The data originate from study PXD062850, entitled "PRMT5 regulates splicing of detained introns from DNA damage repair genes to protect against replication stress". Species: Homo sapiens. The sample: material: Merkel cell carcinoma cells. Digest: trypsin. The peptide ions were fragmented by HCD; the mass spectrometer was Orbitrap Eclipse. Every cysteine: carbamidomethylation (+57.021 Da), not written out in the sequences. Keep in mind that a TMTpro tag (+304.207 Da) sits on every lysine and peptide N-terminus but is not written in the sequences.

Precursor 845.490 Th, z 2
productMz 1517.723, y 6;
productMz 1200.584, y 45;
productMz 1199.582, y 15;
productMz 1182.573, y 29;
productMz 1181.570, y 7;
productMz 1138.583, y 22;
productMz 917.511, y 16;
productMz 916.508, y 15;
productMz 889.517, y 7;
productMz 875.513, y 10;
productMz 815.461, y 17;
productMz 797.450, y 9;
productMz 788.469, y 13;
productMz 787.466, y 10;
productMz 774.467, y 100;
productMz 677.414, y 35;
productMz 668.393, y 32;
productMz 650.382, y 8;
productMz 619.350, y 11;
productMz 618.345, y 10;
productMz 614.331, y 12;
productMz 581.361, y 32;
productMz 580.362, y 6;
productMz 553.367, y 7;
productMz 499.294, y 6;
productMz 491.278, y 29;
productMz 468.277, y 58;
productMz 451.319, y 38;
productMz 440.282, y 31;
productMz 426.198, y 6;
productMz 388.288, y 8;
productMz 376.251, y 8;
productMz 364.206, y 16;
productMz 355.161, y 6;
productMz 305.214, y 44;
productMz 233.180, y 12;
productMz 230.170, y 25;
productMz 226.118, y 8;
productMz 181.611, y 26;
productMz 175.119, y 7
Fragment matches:
305.214	tag ion
440.282	a1
451.319	y1
468.277	b1
553.367	a2
580.362	y2
581.361	b2
650.382	b3-H2O
668.393	b3
677.414	y3
774.467	y4
787.466	a4
797.450	b4-H2O
815.461	b4
875.513	y5
916.508	b5
917.511	b5 iso1
Peptide call: YLSFTPPEK
How sure: very strong
Elemental formula: C68[13C]14H126N12[15N]4O21
From protein: Serine/threonine-protein kinase PAK 2 (PAK2, Q13177)
Organism: Homo sapiens